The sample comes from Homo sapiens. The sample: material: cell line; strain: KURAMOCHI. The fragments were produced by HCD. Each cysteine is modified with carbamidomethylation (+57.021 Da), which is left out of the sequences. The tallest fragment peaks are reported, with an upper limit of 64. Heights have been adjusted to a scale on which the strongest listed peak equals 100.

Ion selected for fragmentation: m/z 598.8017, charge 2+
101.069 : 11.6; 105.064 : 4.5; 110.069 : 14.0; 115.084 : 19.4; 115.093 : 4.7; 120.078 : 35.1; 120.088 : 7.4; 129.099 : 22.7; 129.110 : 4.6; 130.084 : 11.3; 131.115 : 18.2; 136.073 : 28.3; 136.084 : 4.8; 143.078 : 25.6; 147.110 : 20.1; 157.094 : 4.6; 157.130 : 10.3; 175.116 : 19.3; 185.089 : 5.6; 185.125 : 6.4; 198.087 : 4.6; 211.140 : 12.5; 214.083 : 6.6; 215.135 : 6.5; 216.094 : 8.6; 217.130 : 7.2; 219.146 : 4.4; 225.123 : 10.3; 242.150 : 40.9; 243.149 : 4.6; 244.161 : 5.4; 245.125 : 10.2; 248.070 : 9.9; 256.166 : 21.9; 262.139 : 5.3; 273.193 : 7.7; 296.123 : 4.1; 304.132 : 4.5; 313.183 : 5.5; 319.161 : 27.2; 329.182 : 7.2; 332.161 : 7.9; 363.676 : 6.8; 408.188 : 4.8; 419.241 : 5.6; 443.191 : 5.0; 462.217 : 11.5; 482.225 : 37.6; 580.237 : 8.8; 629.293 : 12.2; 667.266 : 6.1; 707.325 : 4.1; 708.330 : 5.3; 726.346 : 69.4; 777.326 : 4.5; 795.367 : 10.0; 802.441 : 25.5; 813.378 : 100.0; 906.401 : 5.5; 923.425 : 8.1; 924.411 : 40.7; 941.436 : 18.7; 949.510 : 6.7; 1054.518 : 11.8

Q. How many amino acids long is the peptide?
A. The peptide has 11 residues.

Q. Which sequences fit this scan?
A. {"AALQSPFYGDK": 0.99}

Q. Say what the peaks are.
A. 813.378 -> y7+ | 726.346 -> y6+ | 242.150 -> internal-LQ | 924.411 -> y8-NH3+ | 482.225 -> y4+ | 120.078 -> imm F | 319.161 -> y3+ | 256.166 -> b3+ | 941.436 -> y8+ | 629.293 -> y5+ | 1054.518 -> y9+ | 462.217 -> y8-H2O++ | 795.367 -> y7-H2O+ | 580.237 -> internal-PFYGD | 923.425 -> y8-H2O+ | 332.161 -> internal-SPF | 329.182 -> internal-LQS | 363.676 -> y6++ | 262.139 -> y2+ | 708.330 -> y6-H2O+ | 408.188 -> internal-PFY

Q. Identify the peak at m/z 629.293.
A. The peak at m/z 629.293 is y5+: the last 5 residues (FYGDK), charge 1+.

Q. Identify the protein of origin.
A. Serine/threonine-protein kinase Nek6 (NEK6, Q9HC98), residues 241 to 251 (other genes whose proteins hold it: 1).

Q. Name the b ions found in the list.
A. b3.